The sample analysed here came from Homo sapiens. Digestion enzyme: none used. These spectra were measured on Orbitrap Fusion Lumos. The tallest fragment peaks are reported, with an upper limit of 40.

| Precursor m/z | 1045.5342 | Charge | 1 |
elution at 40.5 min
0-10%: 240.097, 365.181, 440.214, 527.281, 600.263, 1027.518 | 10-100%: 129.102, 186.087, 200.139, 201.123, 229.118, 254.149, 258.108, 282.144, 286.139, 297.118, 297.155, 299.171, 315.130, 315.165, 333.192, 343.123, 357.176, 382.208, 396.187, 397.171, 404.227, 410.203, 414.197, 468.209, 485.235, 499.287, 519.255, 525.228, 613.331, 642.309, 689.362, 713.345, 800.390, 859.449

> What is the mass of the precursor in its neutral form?
1044.527 Da, the result of (m/z minus 1.00728) times 1.

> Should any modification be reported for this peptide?
Modifications to report: none.

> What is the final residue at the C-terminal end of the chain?
Tryptophan [W].

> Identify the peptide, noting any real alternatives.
{"VEQGIDAKW": 0.99}

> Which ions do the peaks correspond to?
b4+	414.197
b4-NH3+	397.171
b3+	357.176
y2+	333.192
b4-H2O+	396.187
y3+	404.227
internal AK	200.139
b2+	229.118
internal GID	286.139
y4+	519.255
internal QGI	299.171
a5+	499.287
internal QG	186.087
internal DAK	315.165
b6+	642.309
y6+	689.362
internal EQG	315.130
internal EQG-H2O	297.118
internal EQ	258.108
y7-NH3+	800.390
b7+	713.345
a2+	201.123
parent-H2O+	1027.518
internal EQ-H2O	240.097
b5+	527.281

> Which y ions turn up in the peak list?
y2, y3, y4 and y6.